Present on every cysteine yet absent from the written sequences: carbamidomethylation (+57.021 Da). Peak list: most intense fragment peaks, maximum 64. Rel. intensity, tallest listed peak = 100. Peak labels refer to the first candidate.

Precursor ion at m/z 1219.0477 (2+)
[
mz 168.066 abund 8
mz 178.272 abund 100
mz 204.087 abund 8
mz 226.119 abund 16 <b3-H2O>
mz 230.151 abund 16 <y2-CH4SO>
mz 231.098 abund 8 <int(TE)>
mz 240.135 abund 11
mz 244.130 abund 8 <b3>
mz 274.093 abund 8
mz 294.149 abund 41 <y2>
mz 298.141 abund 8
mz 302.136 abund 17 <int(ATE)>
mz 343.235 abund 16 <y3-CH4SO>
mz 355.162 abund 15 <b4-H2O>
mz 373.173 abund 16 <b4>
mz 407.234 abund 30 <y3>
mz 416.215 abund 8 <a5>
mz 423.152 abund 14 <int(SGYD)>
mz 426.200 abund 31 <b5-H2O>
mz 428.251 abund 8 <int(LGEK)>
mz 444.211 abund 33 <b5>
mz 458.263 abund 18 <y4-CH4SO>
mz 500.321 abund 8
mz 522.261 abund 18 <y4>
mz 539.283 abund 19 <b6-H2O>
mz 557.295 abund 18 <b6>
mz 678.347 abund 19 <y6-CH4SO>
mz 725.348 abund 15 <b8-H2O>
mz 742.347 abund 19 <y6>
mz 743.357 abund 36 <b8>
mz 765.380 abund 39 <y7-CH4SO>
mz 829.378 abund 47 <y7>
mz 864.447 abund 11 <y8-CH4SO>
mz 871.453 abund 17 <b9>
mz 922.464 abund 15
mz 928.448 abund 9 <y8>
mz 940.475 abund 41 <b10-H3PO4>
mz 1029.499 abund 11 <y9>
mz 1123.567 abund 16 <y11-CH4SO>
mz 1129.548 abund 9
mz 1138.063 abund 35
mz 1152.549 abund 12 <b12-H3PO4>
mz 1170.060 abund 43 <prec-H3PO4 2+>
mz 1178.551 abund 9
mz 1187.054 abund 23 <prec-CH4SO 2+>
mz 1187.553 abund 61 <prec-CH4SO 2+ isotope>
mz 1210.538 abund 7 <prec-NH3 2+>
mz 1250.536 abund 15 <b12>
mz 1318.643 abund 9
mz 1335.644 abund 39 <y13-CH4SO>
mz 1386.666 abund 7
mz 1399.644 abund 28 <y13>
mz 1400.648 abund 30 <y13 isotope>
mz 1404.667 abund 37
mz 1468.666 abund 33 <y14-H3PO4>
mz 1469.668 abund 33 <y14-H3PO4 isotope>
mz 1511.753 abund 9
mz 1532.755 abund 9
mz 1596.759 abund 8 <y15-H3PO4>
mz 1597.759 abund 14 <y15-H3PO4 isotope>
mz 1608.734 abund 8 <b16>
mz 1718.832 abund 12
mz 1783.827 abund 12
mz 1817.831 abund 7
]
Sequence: AATEALGEKS[Phospho]PDSATVSGYDIM[Oxidation]K
How sure: 99%
Molecular formula: C99H162N25O42PS | Calculated mass: 2436.0768 Da | Bonds covered: 15 of 22

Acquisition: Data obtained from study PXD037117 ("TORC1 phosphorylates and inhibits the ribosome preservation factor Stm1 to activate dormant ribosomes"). Organisms in this study: Saccharomyces cerevisiae and Homo sapiens. Sample conditions: extract: phosphopeptides (Fe(III)-IMAC enrichment). Run on Orbitrap Fusion Lumos.